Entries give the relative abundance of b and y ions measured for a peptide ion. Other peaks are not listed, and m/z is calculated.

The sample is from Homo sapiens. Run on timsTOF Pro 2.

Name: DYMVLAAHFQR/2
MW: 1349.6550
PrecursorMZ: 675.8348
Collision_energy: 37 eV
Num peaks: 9
279.098 90 b2
410.138 67 b3
587.305 77 y4
622.291 60 b5
658.342 57 y5
729.379 100 y6
842.463 15 y7
941.532 44 y8
1072.572 52 y9

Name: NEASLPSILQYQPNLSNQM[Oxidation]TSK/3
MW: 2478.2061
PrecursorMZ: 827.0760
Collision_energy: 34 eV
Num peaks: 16
315.130 72 b3
402.162 71 b4
515.246 55 b5
568.274 100 y10 2+
610.286 91 y5
699.331 45 b7
811.361 66 y7
812.415 45 b8
834.406 49 y14 2+
925.499 22 b9
982.991 75 y17 2+
1038.488 25 y9
1039.533 44 y18 2+
1053.557 46 b10
1118.568 35 y20 2+
1135.541 50 y10

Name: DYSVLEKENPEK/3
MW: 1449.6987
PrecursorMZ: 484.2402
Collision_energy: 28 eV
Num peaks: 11
276.155 50 y2
373.208 41 y3
487.251 19 y4
493.761 100 y8 2+
543.295 40 y9 2+
586.812 98 y10 2+
616.294 48 y5
668.343 47 y11 2+
744.389 31 y6
873.431 44 y7
986.515 32 y8

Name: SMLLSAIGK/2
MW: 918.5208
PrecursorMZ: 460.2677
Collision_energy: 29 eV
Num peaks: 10
219.080 28 b2
317.218 20 y3
332.164 10 b3
388.255 20 y4
445.248 18 b4
475.287 53 y5
532.280 2 b5
588.372 100 y6
701.456 71 y7
832.496 14 y8